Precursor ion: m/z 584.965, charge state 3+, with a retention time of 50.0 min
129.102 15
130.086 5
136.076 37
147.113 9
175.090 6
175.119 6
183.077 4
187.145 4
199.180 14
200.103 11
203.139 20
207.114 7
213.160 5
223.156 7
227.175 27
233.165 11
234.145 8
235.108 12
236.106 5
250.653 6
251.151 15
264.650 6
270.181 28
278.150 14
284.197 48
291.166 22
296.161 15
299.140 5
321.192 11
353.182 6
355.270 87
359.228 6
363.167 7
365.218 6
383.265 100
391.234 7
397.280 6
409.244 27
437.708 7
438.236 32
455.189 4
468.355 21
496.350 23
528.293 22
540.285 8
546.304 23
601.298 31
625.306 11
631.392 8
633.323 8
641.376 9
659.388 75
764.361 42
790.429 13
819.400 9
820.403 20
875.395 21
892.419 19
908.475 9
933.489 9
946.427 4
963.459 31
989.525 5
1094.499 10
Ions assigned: 659.39 is b_6, 764.36 is y_6, 136.08 is imm(Y), 438.24 is y_4, 963.46 is y_8, 601.30 is y_5, 409.24 is int(LPPT), 546.30 is b_5, 291.17 is y_3, 528.29 is b_5-18, 875.40 is y_7-17, 892.42 is y_7, 296.16 is int(PPT), 129.10 is y_1-18, 251.15 is b_2, 278.15 is int(PPT-18), 790.43 is b_7, 200.10 is int(AQ), 321.19 is b_6-18(2+), 1094.50 is y_9, 641.38 is b_6-18, 147.11 is y_1, 631.39 is a_6, 234.15 is y_2, 540.29 is int(PPTLM), 223.16 is a_2, 437.71 is y_7-18(2+), 363.17 is int(AQY), 264.65 is b_5-18(2+), 989.53 is b_9, 130.09 is y_1-17, 946.43 is y_8-17, 455.19 is int(QYY)
Suggested sequence: HLPPTLMAQYYFGSK
Match probability: 99%
Modified residues: none
Bond coverage: 11 of 14
Taxon: Photorhabdus laumondii
Residues whose order the peaks leave open: H1-L2, P3-T5

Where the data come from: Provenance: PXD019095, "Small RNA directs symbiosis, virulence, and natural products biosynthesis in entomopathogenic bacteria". Sample organism: Photorhabdus laumondii. The sample was digested using trypsin. Spectra were acquired on Q Exactive.